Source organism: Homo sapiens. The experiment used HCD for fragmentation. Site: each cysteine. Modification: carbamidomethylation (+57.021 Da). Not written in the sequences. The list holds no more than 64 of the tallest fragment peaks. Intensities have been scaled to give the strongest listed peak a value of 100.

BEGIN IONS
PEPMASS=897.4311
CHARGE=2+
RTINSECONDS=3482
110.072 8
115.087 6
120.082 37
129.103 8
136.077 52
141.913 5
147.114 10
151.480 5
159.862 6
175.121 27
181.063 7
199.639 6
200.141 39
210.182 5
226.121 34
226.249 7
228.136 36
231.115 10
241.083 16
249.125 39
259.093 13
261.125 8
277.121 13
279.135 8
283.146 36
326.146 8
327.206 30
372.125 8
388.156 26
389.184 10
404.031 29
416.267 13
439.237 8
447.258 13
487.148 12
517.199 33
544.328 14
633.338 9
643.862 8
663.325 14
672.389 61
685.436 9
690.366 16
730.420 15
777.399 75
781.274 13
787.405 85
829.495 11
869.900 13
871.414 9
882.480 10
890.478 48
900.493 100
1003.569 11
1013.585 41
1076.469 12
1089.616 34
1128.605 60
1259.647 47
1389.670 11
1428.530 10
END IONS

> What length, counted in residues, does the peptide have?
It has 15 residues.

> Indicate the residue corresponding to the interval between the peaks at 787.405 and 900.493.
The separation is 113.088, consistent with leucine or isoleucine (L/I) at residue mass 113.084.

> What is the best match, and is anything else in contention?
EFEEMDILDQGALQR
P(correct): 99%
Other contenders: none

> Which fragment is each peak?
* 900.493 = y(8)
* 787.405 = y(7)
* 672.389 = y(6)
* 1128.605 = y(10)
* 1259.647 = y(11)
* 1013.585 = y(9)
* 249.125 = a(2)
* 120.082 = immonium F
* 517.199 = b(4)-H2O
* 175.121 = y(1)
* 388.156 = b(3)-H2O
* 241.083 = internal EE-H2O
* 544.328 = y(5)
* 781.274 = b(6)
* 259.093 = internal EE
* 277.121 = b(2)
* 416.267 = y(3)
* 882.480 = y(8)-H2O

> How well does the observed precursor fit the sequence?
The theoretical m/z is 897.4224, which gives an error of +9.7 ppm.

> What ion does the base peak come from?
That peak, m/z 900.493, is y(8): the last 8 residues (LDQGALQR), charge 1+.

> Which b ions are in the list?
b2 and b6.